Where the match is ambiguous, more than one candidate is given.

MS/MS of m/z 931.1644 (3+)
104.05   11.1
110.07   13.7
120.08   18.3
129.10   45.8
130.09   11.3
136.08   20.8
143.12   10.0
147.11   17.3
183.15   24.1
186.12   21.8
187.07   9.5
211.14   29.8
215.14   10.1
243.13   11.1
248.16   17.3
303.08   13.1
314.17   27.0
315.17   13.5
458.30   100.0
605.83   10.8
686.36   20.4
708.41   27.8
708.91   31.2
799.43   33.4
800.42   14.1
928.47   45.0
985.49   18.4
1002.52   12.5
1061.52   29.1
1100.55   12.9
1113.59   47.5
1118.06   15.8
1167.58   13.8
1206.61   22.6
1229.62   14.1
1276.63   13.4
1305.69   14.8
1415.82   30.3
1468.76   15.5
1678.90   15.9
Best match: SRDVEVLEGKPIYVDCFGNLVPLTK
Estimated probability: 99%
Formula: C126H203N31O38S
Mass error: +3.1 ppm
Matched intensity: 72%
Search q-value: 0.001
Stretches of unproven order: S1-V6, D15-N19, P22-L23
Explained peaks: y(4) at 458.30, b(10) at 1113.59, y(1)-H2O at 129.10, b(8) at 928.47, b(7) at 799.43, internal-PI at 211.14, b(19)²⁺ at 1061.52, internal-PI-CO at 183.15, y(11) at 1206.61, internal-GK at 186.12, imm Y at 136.08, b(6) at 686.36, b(9) at 985.49, imm F at 120.08, y(1) at 147.11, y(2) at 248.16, y(15) at 1678.90, b(20)²⁺ at 1118.06, y(13) at 1468.76, y(12) at 1305.69, b(21)²⁺ at 1167.58, y(1)-NH3 at 130.09, internal-LE at 243.13, b(11)²⁺ at 605.83, internal-LT at 215.14, internal-EG at 187.07

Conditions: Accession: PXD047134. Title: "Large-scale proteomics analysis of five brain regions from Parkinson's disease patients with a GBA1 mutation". The biological material was derived from Homo sapiens. Experimental condition: material: brain tissue; clinical group: idiopathic Parkinson's disease. The enzyme used for digestion was trypsin. Fragmentation by HCD; spectra measured on Q Exactive HF.